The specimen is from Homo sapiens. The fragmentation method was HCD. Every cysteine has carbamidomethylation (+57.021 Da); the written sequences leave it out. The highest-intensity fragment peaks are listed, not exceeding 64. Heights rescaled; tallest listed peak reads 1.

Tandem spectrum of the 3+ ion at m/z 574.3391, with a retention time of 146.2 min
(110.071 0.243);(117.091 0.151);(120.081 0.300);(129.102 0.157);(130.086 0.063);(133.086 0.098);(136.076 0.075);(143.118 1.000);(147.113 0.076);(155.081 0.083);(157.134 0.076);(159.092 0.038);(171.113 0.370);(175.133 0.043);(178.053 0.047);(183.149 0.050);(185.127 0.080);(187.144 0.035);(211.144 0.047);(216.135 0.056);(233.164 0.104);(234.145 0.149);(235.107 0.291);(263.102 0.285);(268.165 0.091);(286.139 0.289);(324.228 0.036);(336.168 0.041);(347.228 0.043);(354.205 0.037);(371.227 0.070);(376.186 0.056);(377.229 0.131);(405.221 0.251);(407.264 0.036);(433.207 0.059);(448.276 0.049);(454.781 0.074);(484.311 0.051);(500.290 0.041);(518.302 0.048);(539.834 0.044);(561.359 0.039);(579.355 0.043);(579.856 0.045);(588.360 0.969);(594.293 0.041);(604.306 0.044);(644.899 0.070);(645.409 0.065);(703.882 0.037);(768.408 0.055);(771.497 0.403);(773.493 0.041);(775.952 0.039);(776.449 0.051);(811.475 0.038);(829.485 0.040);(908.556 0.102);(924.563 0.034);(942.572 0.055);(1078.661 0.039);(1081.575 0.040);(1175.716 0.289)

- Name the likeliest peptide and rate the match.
  1. GLDFIPGLHPILTLSK, high

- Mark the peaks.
  110.07	imm H
120.08	imm F
129.10	y1-H2O
130.09	y1-NH3
143.12	a2
147.11	y1
155.08	PG internal
171.11	b2
183.15	IP-CO internal
211.14	IP internal
216.14	y2-H2O
234.15	y2
235.11	DF-CO internal
263.10	DF internal
268.17	IPG internal
286.14	b3
324.23	PIL internal
347.23	y3
376.19	LDF internal
405.22	PGLH internal
433.21	b4
448.28	y4
454.78	y8 2+
539.83	y10 2+
561.36	y5
579.36	y11-H2O 2+
579.86	y11-H2O 2+ iso1
588.36	y11 2+
644.90	y12 2+
771.50	y7
775.95	y14 2+
776.45	y14 2+ iso1
908.56	y8
1078.66	y10
1175.72	y11

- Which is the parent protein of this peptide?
  Leptin (LEP, P41159), residues 59 to 74.